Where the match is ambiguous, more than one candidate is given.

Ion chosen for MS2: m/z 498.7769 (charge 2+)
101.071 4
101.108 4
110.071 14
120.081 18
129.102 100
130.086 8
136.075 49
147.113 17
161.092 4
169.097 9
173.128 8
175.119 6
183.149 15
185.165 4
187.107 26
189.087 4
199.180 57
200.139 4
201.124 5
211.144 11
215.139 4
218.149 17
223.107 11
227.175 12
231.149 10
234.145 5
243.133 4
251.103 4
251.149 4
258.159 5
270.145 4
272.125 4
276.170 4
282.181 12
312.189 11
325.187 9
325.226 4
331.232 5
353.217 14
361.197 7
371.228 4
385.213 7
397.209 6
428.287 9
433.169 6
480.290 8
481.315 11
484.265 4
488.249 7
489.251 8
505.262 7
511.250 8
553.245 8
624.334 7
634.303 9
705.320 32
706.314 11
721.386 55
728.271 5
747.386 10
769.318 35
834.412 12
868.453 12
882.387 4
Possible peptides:
1. KFPLNYSK | very strong
Precursor error: -4.8 ppm
Matched intensity: 40%
Bond coverage: 7 of 7
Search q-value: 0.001
Residues the ladder does not order: none
Assignments: 129.10 y1-H2O+, 721.39 y6+, 136.08 immonium Y, 120.08 immonium F, 147.11 y1+, 868.45 y7+, 325.19 int(PLN), 511.25 y4+, 130.09 y1-NH3+, 361.20 y6++, 488.25 int(PLNY), 624.33 y5+, 397.21 y3+, 258.16 b2-H2O+, 234.15 y2+, 276.17 b2+, 101.11 a1+

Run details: The digestion used trypsin. The experiment used HCD for fragmentation.